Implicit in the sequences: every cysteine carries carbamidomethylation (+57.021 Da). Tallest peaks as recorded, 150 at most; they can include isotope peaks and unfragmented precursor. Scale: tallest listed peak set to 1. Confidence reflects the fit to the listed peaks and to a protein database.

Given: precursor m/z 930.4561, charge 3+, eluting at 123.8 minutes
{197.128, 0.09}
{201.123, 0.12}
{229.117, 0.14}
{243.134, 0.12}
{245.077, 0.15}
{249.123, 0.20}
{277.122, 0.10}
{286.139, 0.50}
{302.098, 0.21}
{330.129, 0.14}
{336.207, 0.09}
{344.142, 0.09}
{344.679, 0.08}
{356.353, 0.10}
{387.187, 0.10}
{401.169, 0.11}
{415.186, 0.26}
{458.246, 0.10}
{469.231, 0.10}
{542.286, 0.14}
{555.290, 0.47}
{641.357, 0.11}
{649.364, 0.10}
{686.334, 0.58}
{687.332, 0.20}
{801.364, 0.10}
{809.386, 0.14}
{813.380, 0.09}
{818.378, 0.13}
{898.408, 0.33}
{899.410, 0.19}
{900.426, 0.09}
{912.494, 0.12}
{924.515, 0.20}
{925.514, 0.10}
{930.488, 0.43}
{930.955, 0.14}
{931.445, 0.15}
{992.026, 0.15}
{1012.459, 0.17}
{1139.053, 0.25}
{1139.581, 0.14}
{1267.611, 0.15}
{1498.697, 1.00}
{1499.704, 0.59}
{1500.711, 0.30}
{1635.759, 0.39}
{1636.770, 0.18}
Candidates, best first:
1. LGDEVEAEIVVHPFELNPDMPPEGR 90%
PTMs: none
Formula: C123H189N31O41S
Monoisotopic mass: 2788.3378 Da
Mass error: +3.1 ppm
Explained intensity: 67%
Bonds covered: 9 of 24
Protein's organism: Cupriavidus metallidurans
Order not shown by the fragments: L1-D3, V5-V11, P13-L16, P21-R25
Peak identities: 555.290: y5, 686.334: y6 +M, 801.364: y7 +D, 898.408: y8 +P, 1012.459: y9 +N, 1498.697: y13, 1635.759: y14 +H, 818.378: y14 2+, 286.139: b3 +LGD, 415.186: b4 +E, 809.386: y14-H2O 2+, 387.187: a4, 201.123: internal EV-CO, 229.117: internal EV, 243.134: internal EI, 245.077: internal DE, 302.098: internal GDE, 330.129: internal EAE, 401.169: internal GDEV, 687.332: y6 isotope, 899.410: y8 isotope, 1499.704: y13 isotope, 1500.711: y13 2nd isotope, 1636.770: y14 isotope

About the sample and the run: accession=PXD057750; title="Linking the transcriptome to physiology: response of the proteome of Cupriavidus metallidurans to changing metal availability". Species sampled: Cupriavidus metallidurans CH34. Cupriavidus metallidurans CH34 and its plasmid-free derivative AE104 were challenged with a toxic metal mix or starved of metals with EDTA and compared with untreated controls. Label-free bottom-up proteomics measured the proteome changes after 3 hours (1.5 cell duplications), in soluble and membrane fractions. Digestion was done with trypsin. The measurements used Orbitrap Exploris 480 as the mass spectrometer and HCD for fragmentation.